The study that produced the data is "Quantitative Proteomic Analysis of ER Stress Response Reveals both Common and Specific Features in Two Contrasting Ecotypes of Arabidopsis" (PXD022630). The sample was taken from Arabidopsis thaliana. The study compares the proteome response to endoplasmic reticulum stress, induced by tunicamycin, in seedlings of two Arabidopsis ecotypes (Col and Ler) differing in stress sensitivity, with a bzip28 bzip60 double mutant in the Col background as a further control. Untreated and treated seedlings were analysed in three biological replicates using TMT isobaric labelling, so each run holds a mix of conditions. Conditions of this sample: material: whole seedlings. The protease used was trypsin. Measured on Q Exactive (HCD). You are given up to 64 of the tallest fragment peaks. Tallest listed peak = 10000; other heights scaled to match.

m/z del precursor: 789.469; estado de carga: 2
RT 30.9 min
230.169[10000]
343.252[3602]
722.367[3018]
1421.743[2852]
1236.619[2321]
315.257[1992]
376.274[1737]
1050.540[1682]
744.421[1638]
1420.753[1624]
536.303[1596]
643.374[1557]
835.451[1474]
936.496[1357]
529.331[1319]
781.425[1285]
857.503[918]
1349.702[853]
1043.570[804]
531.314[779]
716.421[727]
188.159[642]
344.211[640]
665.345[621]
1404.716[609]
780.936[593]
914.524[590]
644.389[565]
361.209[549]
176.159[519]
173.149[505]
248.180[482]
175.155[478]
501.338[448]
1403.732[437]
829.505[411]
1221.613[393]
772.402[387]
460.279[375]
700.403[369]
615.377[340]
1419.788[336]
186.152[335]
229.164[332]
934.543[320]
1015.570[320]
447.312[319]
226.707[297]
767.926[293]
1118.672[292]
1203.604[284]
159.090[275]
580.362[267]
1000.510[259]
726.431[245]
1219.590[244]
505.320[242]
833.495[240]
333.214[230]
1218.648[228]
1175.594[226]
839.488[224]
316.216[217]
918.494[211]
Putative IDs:
#1 [TMT6plex]-MVALTTNLEK[TMT6plex] | 0.90
Modifications: a TMT 6/10/11-plex tag on the N-terminus and a TMT 6/10/11-plex tag on K10
Chemical formula: C64[13C]8H126N14[15N]2O20S
Theoretical neutral mass: 1576.9264 Da
Explained intensity: 27%
Cleavages seen: 7 of 9
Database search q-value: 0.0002
Neutral mass: 1576.923 Da
Order taken from the database: T6-L8
Peak labels:
230.169[10000] (whole tag)
343.252[3602] (none)
722.367[3018] (none)
1421.743[2852] (none)
1236.619[2321] (none)
315.257[1992] (none)
376.274[1737] (y1)
1050.540[1682] (none)
744.421[1638] (none)
1420.753[1624] (none)
536.303[1596] (none)
643.374[1557] (none)
835.451[1474] (none)
936.496[1357] (none)
529.331[1319] (none)
781.425[1285] (none)
857.503[918] (none)
1349.702[853] (none)
1043.570[804] (none)
531.314[779] (b3)
716.421[727] (none)
188.159[642] (none)
344.211[640] (none)
665.345[621] (none)
1404.716[609] (none)
780.936[593] (prec-NH3^2)
914.524[590] (none)
644.389[565] (b4)
361.209[549] (b1)
176.159[519] (none)
173.149[505] (none)
248.180[482] (none)
175.155[478] (none)
501.338[448] (none)
1403.732[437] (none)
829.505[411] (none)
1221.613[393] (none)
772.402[387] (none)
460.279[375] (b2)
700.403[369] (none)
615.377[340] (none)
1419.788[336] (none)
186.152[335] (none)
229.164[332] (none)
934.543[320] (y6)
1015.570[320] (none)
447.312[319] (none)
226.707[297] (none)
767.926[293] (none)
1118.672[292] (y8)
1203.604[284] (none)
159.090[275] (none)
580.362[267] (none)
1000.510[259] (none)
726.431[245] (none)
1219.590[244] (none)
505.320[242] (y2)
833.495[240] (y5)
333.214[230] (a1)
1218.648[228] (none)
1175.594[226] (none)
839.488[224] (none)
316.216[217] (none)
918.494[211] (none)
Looks chimeric with: [TMT6plex]-LWNTLGEC[Carbamidomethyl]K[TMT6plex], charge 2, m/z 789.94; its peaks: 529.331 (b2), 536.303 (y2), 643.374 (b3), 665.345 (y3), 722.367 (y4), 744.421 (b4), 835.451 (y5), 857.503 (b5), 914.524 (b6), 936.496 (y6), 1043.570 (b7), 1050.540 (y7), 1203.604 (b8), 1236.619 (y8)